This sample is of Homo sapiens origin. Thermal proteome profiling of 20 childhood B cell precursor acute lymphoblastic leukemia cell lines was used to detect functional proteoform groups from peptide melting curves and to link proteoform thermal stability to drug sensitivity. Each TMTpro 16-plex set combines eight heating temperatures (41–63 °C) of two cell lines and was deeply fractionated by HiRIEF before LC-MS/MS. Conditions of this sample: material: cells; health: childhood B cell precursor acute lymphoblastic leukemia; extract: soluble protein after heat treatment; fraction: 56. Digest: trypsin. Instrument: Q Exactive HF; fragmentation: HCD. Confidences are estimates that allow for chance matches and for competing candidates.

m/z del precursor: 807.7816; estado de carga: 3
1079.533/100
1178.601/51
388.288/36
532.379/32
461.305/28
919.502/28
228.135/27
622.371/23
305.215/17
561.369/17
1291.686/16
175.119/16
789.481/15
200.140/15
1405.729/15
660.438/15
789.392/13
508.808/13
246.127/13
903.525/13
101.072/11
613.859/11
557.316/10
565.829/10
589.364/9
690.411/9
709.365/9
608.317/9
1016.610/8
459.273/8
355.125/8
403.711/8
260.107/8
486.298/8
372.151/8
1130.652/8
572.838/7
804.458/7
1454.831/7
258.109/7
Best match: VK[TMTpro]QENLNLVC[Carbamidomethyl]IPTSFQAR - 98%
Formula: C100[13C]7H178N28[15N]2O31S; Calculated mass: 2420.3171 Da; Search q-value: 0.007; Protein: Ribose-5-phosphate isomerase (RPIA, P49247); Species: Homo sapiens
Fragment ions: 1079.533 (y9), 1178.601 (y10), 532.379 (b2), 919.502 (y8), 228.135 (NL internal), 622.371 (b8++), 305.215 (whole tag), 561.369 (K[TMTpro]Q internal), 1291.686 (y11), 175.119 (y1), 789.481 (b4), 200.140 (NL-CO internal), 1405.729 (y12), 660.438 (b3), 789.392 (y7-NH3), 508.808 (b6++), 903.525 (b5), 101.072 (imm Q), 613.859 (b8-NH3++), 557.316 (b7-NH3++), 565.829 (b7++), 690.411 (K[TMTpro]QE internal), 709.365 (y6), 608.317 (y5), 1016.610 (b6), 403.711 (y7++), 260.107 (VC[Carbamidomethyl] internal), 372.151 (QEN internal), 1130.652 (b7), 804.458 (K[TMTpro]QEN internal), 258.109 (QE internal)